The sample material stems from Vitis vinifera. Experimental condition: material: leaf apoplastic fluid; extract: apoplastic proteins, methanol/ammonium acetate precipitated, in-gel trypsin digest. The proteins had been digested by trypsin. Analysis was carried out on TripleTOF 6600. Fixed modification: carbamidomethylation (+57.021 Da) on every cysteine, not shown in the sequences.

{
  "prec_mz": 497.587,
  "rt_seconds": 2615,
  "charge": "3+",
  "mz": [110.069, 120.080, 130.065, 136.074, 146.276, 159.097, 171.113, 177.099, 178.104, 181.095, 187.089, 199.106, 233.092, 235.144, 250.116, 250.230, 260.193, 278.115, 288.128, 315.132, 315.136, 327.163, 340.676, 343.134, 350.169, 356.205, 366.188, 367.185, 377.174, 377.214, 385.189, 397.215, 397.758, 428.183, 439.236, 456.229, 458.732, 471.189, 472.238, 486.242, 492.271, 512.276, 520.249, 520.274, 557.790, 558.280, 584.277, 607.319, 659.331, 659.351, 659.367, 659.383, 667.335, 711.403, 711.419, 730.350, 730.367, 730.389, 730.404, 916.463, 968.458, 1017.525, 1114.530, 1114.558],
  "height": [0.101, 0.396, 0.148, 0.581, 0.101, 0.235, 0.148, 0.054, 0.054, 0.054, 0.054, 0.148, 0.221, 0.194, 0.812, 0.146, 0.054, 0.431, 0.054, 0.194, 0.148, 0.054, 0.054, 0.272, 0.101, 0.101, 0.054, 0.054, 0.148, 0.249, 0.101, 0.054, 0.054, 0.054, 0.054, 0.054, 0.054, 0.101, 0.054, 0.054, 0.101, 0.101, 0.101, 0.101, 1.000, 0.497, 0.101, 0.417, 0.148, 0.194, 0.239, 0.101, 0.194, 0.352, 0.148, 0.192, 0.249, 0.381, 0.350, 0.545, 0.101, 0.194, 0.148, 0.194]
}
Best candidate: NYVPTWAFDHIK
Conf.: almost certain, 99%
Modifications: none
Formula: C72H99N17O18
Share of listed intensity explained: 51%
Measured neutral mass: 1489.739 Da
Annotated peaks: H immonium at 110.069, F immonium at 120.080, Y immonium at 136.074, int. PT-CO at 171.113, int. PT-H2O at 181.095, int. PT at 199.106, a2 at 250.116, y2 at 260.193, b2 at 278.115, int. TW at 288.128, b3 at 377.174, int. PTW at 385.189, b4-H2O at 456.229, y7^2 at 458.732, int. AFDH at 471.189, y4 at 512.276, y9^2 at 557.790, y10^2 at 607.319, y5 at 659.351, y6 at 730.389, y7 at 916.463, y8 at 1017.525, y9 at 1114.558